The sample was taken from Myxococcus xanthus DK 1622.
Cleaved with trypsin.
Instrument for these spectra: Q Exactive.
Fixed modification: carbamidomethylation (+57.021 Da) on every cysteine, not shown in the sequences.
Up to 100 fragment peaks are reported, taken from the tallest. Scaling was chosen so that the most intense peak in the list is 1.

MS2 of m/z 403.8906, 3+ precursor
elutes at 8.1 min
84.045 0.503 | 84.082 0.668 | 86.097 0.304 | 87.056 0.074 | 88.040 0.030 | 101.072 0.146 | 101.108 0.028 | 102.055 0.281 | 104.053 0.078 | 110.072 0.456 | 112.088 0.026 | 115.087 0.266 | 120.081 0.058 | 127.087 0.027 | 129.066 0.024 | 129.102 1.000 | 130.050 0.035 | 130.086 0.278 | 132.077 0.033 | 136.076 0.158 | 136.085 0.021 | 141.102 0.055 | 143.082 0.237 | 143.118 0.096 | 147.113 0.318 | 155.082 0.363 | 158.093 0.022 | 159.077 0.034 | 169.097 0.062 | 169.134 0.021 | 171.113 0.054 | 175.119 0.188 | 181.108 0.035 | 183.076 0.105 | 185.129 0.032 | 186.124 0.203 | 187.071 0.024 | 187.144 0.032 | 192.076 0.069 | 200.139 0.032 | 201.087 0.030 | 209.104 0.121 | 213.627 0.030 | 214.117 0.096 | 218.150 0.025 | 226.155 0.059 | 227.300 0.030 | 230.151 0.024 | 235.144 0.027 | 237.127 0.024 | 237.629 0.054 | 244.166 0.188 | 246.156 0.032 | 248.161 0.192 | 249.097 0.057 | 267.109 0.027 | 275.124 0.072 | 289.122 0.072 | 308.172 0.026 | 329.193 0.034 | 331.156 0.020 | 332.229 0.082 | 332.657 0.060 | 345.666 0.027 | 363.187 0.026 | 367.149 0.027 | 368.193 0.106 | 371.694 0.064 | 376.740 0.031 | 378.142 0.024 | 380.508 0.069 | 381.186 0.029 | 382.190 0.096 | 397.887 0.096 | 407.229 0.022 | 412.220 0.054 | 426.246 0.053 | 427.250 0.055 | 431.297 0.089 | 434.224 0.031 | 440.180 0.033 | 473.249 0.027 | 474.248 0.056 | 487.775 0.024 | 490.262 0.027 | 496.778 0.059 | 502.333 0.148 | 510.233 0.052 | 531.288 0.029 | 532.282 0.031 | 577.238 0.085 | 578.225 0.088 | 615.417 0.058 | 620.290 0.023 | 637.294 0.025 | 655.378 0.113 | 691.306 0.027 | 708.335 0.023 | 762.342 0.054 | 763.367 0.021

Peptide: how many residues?
11 amino acid residues.

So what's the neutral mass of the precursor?
1208.650 Da, calculated as (m/z − 1.00728) × 3.

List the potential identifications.
QAEEHLAVGKK, probability 99%

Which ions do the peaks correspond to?
147.113 (y1), 332.229 (y3), 431.297 (y4), 502.333 (y5), 615.417 (y6), 376.740 (y7++), 708.335 (b6), 532.282 (b10++), 129.102 (y1-H2O), 130.086 (y1-NH3), 496.778 (y9-H2O++), 183.076 (b2-NH3), 440.180 (b4-H2O), 577.238 (b5-H2O), 578.225 (b5-NH3), 289.122 (b5-H2O++), 691.306 (b6-NH3), 345.666 (b6-H2O++), 762.342 (b7-NH3), 381.186 (b7-H2O++), 101.072 (a1), 397.887 (prec-H2O+++), 84.045 (Imm-E-H2O), 84.082 (Imm-K-NH3), 86.097 (Imm-L/I), 101.108 (Imm-K), 102.055 (Imm-E), 110.072 (Imm-H)
Further peaks fit a co-eluting peptide: KDEHPGVVQGEADTK [z=4] - 248.161 (y2), 363.187 (y3), 434.224 (y4), 510.233 (b4), 620.290 (y6), 763.367 (b7)